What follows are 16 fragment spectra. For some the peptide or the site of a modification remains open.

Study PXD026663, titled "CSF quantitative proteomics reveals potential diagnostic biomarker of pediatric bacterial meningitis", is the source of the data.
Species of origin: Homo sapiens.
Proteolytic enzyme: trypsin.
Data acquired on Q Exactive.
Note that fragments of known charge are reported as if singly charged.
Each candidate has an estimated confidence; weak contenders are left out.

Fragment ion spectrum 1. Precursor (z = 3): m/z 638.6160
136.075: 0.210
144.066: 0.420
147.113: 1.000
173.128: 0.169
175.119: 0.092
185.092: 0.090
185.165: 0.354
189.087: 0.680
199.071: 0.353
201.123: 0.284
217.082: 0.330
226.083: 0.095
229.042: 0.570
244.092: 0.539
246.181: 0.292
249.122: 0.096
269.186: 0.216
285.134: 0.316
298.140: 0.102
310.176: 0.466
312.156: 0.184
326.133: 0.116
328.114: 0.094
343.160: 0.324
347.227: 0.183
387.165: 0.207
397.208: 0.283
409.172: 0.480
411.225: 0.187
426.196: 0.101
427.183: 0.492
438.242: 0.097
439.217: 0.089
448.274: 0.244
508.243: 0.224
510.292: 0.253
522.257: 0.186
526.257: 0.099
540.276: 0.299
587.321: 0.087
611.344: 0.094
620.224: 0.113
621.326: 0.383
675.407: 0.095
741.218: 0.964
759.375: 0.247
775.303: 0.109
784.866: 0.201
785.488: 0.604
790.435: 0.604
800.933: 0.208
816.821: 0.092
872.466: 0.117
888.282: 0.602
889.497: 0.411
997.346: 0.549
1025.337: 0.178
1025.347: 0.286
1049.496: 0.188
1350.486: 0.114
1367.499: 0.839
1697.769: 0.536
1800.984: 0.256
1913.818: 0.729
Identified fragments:
ion	m/z
y1	147.113
b6	741.218
b11	1367.499
a2	189.087
y7	790.435
b7	888.282
a8	997.346
internal DQ	244.092
y14	1697.769
y8	889.497
b2-H2O	199.071
b2	217.082
internal VDQ	343.160
internal FH	285.134
y2	246.181
b8	1025.347
internal VT	201.123
y4	448.274
y13++	784.866
y3	347.227
internal VT-CO	173.128
y8-NH3	872.466
b11-NH3	1350.486
b10++	620.224
b13-H2O++	775.303
y6	675.407
b3-H2O	328.114
y10++	587.321
Candidates, best first:
1. DTEEEDFHVDQVTTVK plus a sodium ion in place of a proton (+21.982 Da), site not determined - 90%
Neutral mass: 1912.826 Da

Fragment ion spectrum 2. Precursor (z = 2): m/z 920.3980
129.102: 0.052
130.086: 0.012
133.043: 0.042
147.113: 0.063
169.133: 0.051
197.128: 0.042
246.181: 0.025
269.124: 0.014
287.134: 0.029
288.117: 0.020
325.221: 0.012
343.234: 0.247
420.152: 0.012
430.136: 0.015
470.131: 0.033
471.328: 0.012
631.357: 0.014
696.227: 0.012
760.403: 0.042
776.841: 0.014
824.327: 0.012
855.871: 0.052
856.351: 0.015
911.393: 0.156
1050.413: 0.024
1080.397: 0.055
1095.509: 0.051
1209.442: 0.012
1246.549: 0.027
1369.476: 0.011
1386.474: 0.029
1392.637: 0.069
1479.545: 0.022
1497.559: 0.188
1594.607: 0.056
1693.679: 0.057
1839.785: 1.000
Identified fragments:
ion	m/z
precursor	1839.785
y3	343.234
b13	1497.559
precursor-H2O++	911.393
y12	1392.637
y1	147.113
b15	1693.679
b14	1594.607
b10	1080.397
y15++	855.871
y1-H2O	129.102
internal PV-CO	169.133
y6	760.403
internal PV	197.128
Imm-C(cam)	133.043
y2	246.181
b13-H2O	1479.545
b3	288.117
b4-H2O	430.136
y5	631.357
y13++	776.841
y1-NH3	130.086
b6	696.227
b11	1209.442
y3-H2O	325.221
y4	471.328
b12	1369.476
Candidates, best first:
1. EGTC[Carbamidomethyl]PEAPTDEC[Carbamidomethyl]KPVK and a sodium ion in place of a proton (+21.982 Da), position not fixed by the fragments - 90%
Neutral mass: 1838.781 Da

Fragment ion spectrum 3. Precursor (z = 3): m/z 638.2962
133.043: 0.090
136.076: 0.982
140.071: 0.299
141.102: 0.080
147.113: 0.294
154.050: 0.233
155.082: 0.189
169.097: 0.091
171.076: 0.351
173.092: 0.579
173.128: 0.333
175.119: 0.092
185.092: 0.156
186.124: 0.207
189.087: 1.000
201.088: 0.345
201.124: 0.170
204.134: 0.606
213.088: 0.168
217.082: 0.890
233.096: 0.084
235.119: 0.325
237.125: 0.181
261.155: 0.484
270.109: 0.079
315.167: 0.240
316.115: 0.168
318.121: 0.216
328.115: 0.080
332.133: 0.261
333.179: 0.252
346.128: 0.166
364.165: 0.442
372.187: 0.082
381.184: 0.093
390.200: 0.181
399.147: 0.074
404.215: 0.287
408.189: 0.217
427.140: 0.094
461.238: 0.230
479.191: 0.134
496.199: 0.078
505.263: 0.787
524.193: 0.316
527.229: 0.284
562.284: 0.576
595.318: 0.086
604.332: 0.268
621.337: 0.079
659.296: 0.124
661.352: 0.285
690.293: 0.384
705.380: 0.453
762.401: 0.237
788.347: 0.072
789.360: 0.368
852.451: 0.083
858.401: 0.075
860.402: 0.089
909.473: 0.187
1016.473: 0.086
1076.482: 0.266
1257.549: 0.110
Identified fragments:
ion	m/z
a2	189.087
b2	217.082
y5	505.263
y2	204.134
y7	705.380
y1	147.113
y4	404.215
y6	604.332
y3	333.179
y3-H2O	315.167
y2-H2O	186.124
y9	909.473
b3	346.128
y8	852.451
b3-H2O	328.115
Candidates, best first:
1. SEETK[Carbamidomethyl]ENEGFTVTAEGK - 40%
2. SEETKENE[Carbamidomethyl]GFTVTAEGK - 20%
3. SEETKE[Carbamidomethyl]NEGFTVTAEGK - 15%
Too few site-determining ions to place the modification firmly.
Neutral mass: 1911.867 Da

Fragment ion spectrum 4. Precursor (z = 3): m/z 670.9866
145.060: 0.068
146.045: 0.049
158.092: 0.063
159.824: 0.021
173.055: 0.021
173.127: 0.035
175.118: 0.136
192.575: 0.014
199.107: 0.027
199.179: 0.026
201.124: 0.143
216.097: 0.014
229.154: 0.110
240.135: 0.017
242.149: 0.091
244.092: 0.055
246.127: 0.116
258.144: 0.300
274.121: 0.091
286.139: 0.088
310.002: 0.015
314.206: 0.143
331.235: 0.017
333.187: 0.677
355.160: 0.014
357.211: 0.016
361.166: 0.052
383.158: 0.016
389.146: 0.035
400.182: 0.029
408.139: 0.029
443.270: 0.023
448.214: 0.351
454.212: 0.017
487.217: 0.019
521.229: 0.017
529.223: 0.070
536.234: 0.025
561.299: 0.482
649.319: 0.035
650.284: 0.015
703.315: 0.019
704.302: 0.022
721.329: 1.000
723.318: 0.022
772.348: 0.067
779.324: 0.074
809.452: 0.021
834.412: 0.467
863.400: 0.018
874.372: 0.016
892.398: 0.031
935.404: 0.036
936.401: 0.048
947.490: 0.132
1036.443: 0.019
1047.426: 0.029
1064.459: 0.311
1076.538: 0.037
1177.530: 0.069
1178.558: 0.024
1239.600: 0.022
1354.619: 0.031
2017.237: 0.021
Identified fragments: nothing assigned
Candidates, best first: no peptide assigned
Neutral mass: 2009.938 Da

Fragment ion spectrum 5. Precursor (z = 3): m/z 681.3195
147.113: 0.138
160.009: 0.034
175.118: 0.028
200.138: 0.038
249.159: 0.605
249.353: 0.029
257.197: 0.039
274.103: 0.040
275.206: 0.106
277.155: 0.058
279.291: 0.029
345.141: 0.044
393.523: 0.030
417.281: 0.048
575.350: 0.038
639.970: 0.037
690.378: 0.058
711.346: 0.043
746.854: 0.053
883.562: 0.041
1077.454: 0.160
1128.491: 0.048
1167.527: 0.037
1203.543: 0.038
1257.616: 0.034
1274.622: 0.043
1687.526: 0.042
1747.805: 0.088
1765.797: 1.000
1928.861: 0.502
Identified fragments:
ion	m/z
y17	1765.797
a2	249.159
y18	1928.861
b10	1077.454
y1	147.113
y2	275.206
b2	277.155
y7	690.378
y14++	746.854
y4	417.281
internal GSEA	345.141
internal GSE	274.103
y2-H2O	257.197
y6	575.350
internal AK	200.138
Candidates, best first:
1. LYGSEAFATDFQDSAAAKK with a sodium ion in place of a proton (+21.982 Da) (unlocalised) - 90%
Neutral mass: 2040.937 Da

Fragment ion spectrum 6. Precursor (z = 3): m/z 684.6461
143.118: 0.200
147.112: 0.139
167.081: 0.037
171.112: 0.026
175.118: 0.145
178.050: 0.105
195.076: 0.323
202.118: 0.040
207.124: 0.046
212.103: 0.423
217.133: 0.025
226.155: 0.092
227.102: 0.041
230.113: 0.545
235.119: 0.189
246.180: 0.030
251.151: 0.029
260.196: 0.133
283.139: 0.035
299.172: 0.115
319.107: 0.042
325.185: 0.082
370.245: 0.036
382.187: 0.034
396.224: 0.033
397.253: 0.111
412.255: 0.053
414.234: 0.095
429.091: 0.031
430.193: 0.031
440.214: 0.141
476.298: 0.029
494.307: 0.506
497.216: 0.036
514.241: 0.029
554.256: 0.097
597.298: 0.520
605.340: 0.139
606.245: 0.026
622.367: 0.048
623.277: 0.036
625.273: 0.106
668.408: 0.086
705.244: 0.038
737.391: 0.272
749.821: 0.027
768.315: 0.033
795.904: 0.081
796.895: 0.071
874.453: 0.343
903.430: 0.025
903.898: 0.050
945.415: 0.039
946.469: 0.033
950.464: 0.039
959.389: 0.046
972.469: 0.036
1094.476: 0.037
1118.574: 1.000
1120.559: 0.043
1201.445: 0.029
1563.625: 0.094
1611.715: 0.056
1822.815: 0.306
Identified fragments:
ion	m/z
y9	1118.574
b2	230.113
y4	494.307
b2-H2O	212.103
y7	874.453
y15	1822.815
y6	737.391
internal PH	235.119
internal PNLD	440.214
y1	147.112
y5-NH3	605.340
y2	260.196
a3	299.172
y3	397.253
internal PFHDQ	625.273
internal PNLDN	554.256
internal PNL	325.185
y13	1611.715
y5	622.367
internal PH-CO	207.124
a2	202.118
internal PFHD	497.216
internal PFH	382.187
internal HL	251.151
y4-H2O	476.298
y12++	749.821
Candidates, best first:
1. TQPNLDNC[Trioxidation]PFHDQPHLK - 85%
Mass error: -0.1 ppm | Share of listed intensity explained: 64% | Cleavages seen: 11 of 16 | Neutral mass: 2050.916 Da | Residues the ladder does not order: T1-Q2, P3-N4, D6-C8, P9-F10

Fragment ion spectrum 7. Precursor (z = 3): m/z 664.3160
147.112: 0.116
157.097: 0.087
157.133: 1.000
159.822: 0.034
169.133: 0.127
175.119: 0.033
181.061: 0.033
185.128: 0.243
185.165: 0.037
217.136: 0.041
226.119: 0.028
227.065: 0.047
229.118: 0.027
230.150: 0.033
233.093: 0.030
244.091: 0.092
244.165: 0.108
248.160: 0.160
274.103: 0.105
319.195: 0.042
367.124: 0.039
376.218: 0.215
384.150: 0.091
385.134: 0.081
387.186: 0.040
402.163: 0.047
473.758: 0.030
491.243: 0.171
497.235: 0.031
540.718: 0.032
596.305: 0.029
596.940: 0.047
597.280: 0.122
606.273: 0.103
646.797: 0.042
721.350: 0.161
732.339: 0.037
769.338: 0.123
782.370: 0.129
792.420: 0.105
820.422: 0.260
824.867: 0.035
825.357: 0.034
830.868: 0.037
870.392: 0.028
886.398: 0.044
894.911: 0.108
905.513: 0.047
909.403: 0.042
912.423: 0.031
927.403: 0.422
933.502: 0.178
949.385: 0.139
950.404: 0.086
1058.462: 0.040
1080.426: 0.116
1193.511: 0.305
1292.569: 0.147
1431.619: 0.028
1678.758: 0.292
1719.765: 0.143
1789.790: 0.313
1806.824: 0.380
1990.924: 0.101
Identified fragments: nothing assigned
Candidates, best first: unassigned
Neutral mass: 1989.926 Da

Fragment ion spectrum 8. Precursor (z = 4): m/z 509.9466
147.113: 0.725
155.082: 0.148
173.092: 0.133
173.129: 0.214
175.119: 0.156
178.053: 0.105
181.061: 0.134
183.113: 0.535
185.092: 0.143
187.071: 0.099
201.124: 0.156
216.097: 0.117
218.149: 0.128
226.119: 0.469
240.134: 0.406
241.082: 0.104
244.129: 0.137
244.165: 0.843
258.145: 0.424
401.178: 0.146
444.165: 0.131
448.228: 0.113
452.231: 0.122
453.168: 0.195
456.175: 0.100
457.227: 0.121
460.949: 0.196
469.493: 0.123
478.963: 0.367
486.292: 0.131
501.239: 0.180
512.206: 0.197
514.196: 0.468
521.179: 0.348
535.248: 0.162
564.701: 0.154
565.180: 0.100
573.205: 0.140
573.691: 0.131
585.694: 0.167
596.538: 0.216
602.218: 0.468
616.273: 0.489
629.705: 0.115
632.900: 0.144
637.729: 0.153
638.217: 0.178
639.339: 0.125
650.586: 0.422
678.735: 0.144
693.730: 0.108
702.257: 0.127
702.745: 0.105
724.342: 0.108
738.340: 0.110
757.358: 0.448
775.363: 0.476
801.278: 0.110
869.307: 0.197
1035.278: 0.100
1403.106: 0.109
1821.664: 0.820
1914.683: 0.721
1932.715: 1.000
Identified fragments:
ion	m/z
y15-NH3	1932.715
y14	1821.664
y1	147.113
b5	616.273
y2-NH3	258.145
y15+++	650.586
b8++	521.179
b4	501.239
b9++	585.694
y4-NH3	535.248
internal RED	401.178
b11++	678.735
y11-H2O++	702.257
b2	216.097
y6	738.340
y11-NH3++	702.745
y14++++	456.175
Candidates, best first:
1. SQREDEEEEEGENYQK with a calcium ion in place of two protons (+37.947 Da) (unlocalised) - 90%
Neutral mass: 2035.757 Da

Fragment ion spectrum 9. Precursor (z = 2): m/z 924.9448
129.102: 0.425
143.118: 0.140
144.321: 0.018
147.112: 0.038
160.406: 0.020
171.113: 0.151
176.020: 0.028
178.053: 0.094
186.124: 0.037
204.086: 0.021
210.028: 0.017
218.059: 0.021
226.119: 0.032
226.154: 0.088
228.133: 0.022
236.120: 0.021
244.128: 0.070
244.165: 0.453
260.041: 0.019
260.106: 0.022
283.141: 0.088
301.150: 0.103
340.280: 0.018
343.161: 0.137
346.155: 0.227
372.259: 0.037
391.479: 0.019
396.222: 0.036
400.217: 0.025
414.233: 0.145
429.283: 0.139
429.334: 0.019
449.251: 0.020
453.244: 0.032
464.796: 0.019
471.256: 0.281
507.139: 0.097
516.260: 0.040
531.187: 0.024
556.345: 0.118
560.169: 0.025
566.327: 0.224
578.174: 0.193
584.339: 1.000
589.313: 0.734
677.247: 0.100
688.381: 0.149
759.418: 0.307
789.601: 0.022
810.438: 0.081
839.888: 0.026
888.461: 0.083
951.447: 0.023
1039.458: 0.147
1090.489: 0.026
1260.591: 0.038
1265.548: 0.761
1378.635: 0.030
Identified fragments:
ion	m/z
b6	584.339
y11	1265.548
y5	589.313
y2	244.165
y1-H2O	129.102
y7	759.418
b5	471.256
internal C[Carbamidomethyl]GK	346.155
b6-H2O	566.327
internal PEC[Trioxidation]EA	578.174
b2	171.113
y6	688.381
y9	1039.458
internal GDKL	414.233
a2	143.118
y4	429.283
b4	343.161
a6	556.345
internal GDK	301.150
internal PEC[Trioxidation]EAV	677.247
internal PEC[Trioxidation]E	507.139
y2-H2O	226.154
y8	888.461
b8	810.438
internal DK	244.128
b12	1260.591
y1	147.112
internal GK	186.124
y3	372.259
b5-H2O	453.244
y12	1378.635
y15++	839.888
internal VGDK	400.217
b3	228.133
internal VC[Carbamidomethyl]	260.106
internal C[Carbamidomethyl]G	218.059
Candidates, best first:
1. AVGDKLPEC[Trioxidation]EAVC[Carbamidomethyl]GKPK - 90%
Mass error: -0.4 ppm | Share of listed intensity explained: 91% | Cleavages seen: 14 of 16 | Neutral mass: 1847.875 Da | Residues the ladder does not order: A1-V2, P7-E8

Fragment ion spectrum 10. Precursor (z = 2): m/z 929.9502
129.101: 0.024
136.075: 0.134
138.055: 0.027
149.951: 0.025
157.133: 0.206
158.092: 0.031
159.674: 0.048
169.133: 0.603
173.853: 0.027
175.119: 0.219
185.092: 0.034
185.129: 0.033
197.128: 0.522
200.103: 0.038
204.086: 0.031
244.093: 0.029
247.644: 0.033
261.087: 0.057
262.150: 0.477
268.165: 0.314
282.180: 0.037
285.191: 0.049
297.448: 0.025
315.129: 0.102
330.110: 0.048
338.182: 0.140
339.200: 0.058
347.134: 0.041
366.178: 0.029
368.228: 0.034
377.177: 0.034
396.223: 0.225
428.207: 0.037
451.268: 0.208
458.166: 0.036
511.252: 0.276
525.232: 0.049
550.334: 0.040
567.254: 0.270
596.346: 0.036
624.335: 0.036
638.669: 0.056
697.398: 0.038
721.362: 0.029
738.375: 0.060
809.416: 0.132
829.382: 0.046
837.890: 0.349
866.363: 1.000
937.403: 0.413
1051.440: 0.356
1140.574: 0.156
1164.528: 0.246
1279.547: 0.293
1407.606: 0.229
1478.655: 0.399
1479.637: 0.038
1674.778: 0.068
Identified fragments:
ion	m/z
y7	866.363
internal PV-CO	169.133
internal PV	197.128
y2	262.150
y8	937.403
y13	1478.655
y9	1051.440
y15++	837.890
internal PVA	268.165
y11	1279.547
internal PVAQD	511.252
y4	567.254
y10	1164.528
y12	1407.606
internal PVAQ	396.223
y1	175.119
a2	157.133
internal AQD	315.129
y15	1674.778
y15-NH3++	829.382
internal AQ	200.103
b3	282.180
internal PVAQDL	624.335
internal PS	185.092
y3	377.177
b2	185.129
y1-NH3	158.092
internal QD	244.093
Candidates, best first:
1. AIPVAQDLNAPSDW[Trp->Kynurenin]DSR - 90%
Mass error: +0.1 ppm | Share of listed intensity explained: 80% | Cleavages seen: 13 of 16 | Neutral mass: 1857.886 Da | Residues the ladder does not order: A1-I2, P11-D13

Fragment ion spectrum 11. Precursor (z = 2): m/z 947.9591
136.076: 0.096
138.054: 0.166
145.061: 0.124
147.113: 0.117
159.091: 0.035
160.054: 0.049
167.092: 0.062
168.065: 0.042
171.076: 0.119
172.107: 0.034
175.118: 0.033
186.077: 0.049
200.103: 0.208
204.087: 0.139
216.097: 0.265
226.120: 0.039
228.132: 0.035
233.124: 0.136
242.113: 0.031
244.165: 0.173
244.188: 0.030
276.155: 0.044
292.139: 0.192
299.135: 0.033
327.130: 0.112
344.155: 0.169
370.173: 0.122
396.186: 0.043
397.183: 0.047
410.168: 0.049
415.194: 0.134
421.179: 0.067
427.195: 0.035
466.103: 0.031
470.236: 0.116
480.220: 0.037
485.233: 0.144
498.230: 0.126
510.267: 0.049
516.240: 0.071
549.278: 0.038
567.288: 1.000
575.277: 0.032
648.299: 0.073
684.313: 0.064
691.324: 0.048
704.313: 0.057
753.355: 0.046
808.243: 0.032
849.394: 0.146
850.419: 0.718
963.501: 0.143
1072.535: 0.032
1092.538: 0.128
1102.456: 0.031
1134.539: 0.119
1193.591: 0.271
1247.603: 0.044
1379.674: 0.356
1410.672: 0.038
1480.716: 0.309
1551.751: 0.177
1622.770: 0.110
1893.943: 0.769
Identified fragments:
ion	m/z
y4	567.288
y6	850.419
y10	1379.674
y11	1480.716
y9	1193.591
b3	216.097
internal AQ	200.103
internal PH[Carbamidomethyl]	292.139
y12	1551.751
b4	344.155
y7	963.501
b5	415.194
y8	1092.538
b6-H2O	498.230
b2	145.061
y1	147.113
y3	470.236
b4-NH3	327.130
b6	516.240
internal PH[Carbamidomethyl]E	421.179
b7-H2O	684.313
internal PWPH[Carbamidomethyl]E	704.313
b5-H2O	397.183
y2	276.155
y4-H2O	549.278
Imm-W	159.091
internal AQ-CO	172.107
Candidates, best first:
1. SGAQATWTELPWPH[Carbamidomethyl]EK - 75%
Neutral mass: 1893.904 Da

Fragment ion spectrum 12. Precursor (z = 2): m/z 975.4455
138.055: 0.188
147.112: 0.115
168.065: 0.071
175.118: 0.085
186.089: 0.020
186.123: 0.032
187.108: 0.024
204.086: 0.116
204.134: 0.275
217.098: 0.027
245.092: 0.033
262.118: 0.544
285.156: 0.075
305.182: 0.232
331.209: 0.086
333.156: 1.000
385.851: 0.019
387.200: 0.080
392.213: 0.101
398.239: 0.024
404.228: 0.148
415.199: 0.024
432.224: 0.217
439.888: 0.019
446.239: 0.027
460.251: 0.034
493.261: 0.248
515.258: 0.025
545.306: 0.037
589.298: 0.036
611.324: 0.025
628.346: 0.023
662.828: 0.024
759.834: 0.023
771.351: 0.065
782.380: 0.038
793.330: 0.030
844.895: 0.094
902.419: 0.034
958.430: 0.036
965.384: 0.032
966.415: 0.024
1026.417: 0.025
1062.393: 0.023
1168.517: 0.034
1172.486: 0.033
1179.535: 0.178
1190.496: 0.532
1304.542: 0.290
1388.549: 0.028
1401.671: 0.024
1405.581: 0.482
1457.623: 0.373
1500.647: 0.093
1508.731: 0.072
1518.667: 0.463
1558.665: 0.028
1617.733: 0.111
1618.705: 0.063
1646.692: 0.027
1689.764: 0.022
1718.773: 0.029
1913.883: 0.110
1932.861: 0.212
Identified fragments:
ion	m/z
b3	333.156
b2	262.118
y11	1190.496
y13	1405.581
y14	1518.667
b13	1457.623
y12	1304.542
y2	204.134
y5	493.261
y3	305.182
b4	432.224
b11	1179.535
a4	404.228
y1	147.112
y15	1617.733
y4	392.213
y16++	844.895
y14-H2O	1500.647
internal NAV	285.156
y7	771.351
b5	545.306
b2-NH3	245.092
y11-H2O	1172.486
y9	965.384
y2-H2O	186.123
y13-NH3	1388.549
b14	1558.665
b4-NH3	415.199
internal NAVL	398.239
y2-NH3	187.108
y14++	759.834
b6-H2O	628.346
internal NA	186.089
Candidates, best first:
1. FNAVLTNPQGDYDTSTGK and a sodium ion in place of a proton (+21.982 Da), position not fixed by the fragments - 90%
Neutral mass: 1948.876 Da

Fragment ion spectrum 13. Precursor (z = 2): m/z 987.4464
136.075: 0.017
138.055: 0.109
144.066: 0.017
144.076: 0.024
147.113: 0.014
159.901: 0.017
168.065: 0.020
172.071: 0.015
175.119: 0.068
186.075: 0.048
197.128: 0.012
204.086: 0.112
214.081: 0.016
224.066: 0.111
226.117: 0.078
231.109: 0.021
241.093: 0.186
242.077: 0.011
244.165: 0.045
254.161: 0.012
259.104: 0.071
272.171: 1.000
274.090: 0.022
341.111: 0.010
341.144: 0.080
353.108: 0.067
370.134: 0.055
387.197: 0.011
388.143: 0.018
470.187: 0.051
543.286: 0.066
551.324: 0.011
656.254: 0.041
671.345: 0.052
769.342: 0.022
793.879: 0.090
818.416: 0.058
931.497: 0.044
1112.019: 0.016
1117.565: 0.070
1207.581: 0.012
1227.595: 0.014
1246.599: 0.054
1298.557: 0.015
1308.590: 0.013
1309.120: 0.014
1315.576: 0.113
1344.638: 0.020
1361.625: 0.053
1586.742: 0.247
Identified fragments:
ion	m/z
y2	272.171
y14	1586.742
b2-H2O	241.093
y14++	793.879
internal PQD	341.144
internal PQ	226.117
b2	259.104
y10	1117.565
y1	175.119
y5	543.286
y7	818.416
b3-H2O	370.134
y11	1246.599
y12	1361.625
y6	671.345
internal EPQD	470.187
y8	931.497
internal PQDEGE	656.254
a1	144.076
a2	231.109
b3	388.143
b1	172.071
y2-H2O	254.161
y3	387.197
b2-NH3	242.077
Candidates, best first:
1. [Carbamidomethyl]-NSEPQDEGELFQGVDPR - 90%
Mass error: +1.0 ppm | Share of listed intensity explained: 74% | Cleavages seen: 13 of 16 | Neutral mass: 1972.878 Da | Residues the ladder does not order: P4-Q5, G8-E9, G13-V14

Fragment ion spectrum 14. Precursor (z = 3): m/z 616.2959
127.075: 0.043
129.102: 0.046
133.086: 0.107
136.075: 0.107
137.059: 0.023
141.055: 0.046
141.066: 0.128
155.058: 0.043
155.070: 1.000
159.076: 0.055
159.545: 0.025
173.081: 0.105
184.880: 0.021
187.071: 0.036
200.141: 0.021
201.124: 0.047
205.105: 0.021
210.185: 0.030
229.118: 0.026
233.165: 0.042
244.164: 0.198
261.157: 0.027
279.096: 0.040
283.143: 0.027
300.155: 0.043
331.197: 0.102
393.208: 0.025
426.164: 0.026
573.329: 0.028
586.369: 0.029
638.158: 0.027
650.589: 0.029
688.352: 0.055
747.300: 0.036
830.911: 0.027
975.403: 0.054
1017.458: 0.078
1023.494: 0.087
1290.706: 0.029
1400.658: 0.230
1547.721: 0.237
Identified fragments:
ion	m/z
y13	1547.721
y12	1400.658
y2	244.164
Imm-Y	136.075
y3	331.197
y9	1023.494
y6	688.352
a2	159.076
b8	975.403
y1-H2O	129.102
b3	300.155
b2	187.071
y5	573.329
y14++	830.911
internal FYD	426.164
Candidates, best first:
1. ADLFYDVEALDLESPK and a sodium ion in place of a proton (+21.982 Da), position not fixed by the fragments - 90%
Neutral mass: 1845.866 Da

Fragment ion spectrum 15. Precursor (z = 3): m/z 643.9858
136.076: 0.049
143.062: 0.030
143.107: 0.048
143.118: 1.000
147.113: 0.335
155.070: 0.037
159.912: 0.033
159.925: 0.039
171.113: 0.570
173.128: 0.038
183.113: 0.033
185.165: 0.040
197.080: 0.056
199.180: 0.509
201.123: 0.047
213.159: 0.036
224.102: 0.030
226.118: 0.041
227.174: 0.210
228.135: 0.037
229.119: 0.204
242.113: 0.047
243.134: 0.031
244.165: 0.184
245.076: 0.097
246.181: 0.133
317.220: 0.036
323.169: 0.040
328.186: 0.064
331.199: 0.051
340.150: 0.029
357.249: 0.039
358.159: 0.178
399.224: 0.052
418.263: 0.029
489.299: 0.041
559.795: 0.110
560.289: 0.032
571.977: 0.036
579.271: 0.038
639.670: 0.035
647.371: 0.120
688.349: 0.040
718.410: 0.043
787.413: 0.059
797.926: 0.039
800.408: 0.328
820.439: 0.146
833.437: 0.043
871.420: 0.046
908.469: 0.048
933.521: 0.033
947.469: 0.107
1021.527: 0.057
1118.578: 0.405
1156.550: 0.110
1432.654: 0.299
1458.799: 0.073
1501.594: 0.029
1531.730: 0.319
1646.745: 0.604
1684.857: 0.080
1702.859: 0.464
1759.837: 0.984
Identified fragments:
ion	m/z
a2	143.118
y17	1759.837
y16	1646.745
b2	171.113
y1	147.113
y15	1531.730
y14	1432.654
internal LD	229.119
y2	246.181
y7	647.371
y12	1156.550
internal VLD	328.186
b4	399.224
y4-NH3++	201.123
y17-H2O++	871.420
y8	718.410
y5	489.299
internal VL-CO	185.165
y3	317.220
internal VL	213.159
y4	418.263
Candidates, best first:
1. AVLDVFEEGTEASAATAVK + a sodium ion in place of a proton (+21.982 Da) (site open) - 90%
Neutral mass: 1928.936 Da

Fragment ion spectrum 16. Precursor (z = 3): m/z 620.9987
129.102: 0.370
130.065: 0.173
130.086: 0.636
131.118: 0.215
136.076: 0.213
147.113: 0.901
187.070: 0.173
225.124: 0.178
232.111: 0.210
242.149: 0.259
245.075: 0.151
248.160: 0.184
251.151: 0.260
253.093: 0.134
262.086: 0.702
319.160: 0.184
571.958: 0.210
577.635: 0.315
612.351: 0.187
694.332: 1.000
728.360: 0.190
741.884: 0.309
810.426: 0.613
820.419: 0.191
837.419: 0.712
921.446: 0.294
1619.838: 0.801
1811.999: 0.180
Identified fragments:
ion	m/z
b11++	694.332
y1	147.113
y13	1619.838
y1-NH3	130.086
y13++	810.426
y1-H2O	129.102
y12++	741.884
b7	921.446
internal HL	251.151
b2	242.149
y2	248.160
b2-NH3	225.124
internal HD	253.093
Candidates, best first:
1. LQHLENE[Carbamidomethyl]LTHDIITK - 10%
2. LQHLE[Carbamidomethyl]NELTHDIITK - 10%
3. LQH[Carbamidomethyl]LENELTHDIITK - 10%
Too few site-determining ions to place the modification firmly.
Neutral mass: 1859.974 Da